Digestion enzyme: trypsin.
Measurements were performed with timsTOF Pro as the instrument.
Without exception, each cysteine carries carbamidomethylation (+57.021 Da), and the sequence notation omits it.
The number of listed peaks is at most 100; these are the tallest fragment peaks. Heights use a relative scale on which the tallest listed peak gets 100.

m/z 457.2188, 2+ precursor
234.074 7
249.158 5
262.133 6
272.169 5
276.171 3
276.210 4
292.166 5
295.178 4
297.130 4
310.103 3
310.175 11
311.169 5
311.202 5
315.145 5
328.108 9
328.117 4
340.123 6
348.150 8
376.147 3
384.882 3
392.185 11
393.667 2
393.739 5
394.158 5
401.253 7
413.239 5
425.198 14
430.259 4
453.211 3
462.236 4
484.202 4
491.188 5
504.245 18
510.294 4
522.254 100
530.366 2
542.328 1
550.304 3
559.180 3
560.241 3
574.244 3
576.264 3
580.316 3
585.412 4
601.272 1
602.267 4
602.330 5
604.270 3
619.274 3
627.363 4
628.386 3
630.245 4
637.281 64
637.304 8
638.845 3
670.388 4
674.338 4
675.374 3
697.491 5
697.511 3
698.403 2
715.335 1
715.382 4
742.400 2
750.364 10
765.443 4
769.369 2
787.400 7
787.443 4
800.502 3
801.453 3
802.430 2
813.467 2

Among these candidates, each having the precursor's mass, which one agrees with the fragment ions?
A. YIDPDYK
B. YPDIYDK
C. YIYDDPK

Candidate A: YIDPDYK. For the b and y ions, the match counts are 6 for A, 3 for B and 2 for C.

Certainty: secure
Fragment assignments: 310.18 = y2 | 425.20 = y3 | 522.25 = y4 | 637.28 = y5 | 750.36 = y6 | 392.19 = b3 | 292.17 = y2-H2O | 504.25 = y4-H2O | 619.27 = y5-H2O | 249.16 = a2 | 376.15 = int(PDY)